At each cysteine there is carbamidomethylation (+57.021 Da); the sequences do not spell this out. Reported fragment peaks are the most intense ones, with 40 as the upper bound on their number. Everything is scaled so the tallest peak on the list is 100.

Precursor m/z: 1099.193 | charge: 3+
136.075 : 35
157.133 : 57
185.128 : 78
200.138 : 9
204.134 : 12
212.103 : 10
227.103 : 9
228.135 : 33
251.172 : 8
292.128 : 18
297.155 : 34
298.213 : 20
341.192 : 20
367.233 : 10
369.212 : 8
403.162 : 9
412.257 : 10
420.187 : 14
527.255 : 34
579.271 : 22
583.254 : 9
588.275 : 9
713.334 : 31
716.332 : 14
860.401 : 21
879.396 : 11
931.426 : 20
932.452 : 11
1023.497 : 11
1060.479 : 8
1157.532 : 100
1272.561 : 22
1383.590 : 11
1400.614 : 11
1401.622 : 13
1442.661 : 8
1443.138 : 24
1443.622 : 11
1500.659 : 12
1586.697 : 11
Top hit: ALINPAQYQQYYQQSVQDPEAFWGEHGK [0.99]
Calculated mass: 3294.5370 Da; Share of listed intensity explained: 81%; Backbone bonds with an ion: 12 of 27; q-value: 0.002; Measured neutral mass: 3294.557 Da; Stretches of unproven order: A1-L2, P5-V16, E20-A21, G24-E25, G27-K28
Peaks accounted for: 136.075 imm(Y); 157.133 a2; 185.128 b2; 200.138 internal IN-CO; 204.134 y2; 212.103 internal NP; 227.103 internal PE; 228.135 internal IN; 292.128 internal QY; 297.155 internal PAQ; 298.213 b3; 341.192 y3; 412.257 b4; 420.187 internal QYQ; 527.255 y5; 579.271 y10 2+; 588.275 internal PAQYQ; 713.334 y6; 716.332 internal PAQYQQ; 860.401 y7; 1060.479 y9; 1157.532 y10; 1272.561 y11; 1383.590 y12-NH3; 1400.614 y12; 1401.622 y12 iso1; 1442.661 y24 2+

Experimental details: Proteins were proteolysed with trypsin. The mass spectrometer used was Q Exactive, with HCD as the fragmentation method.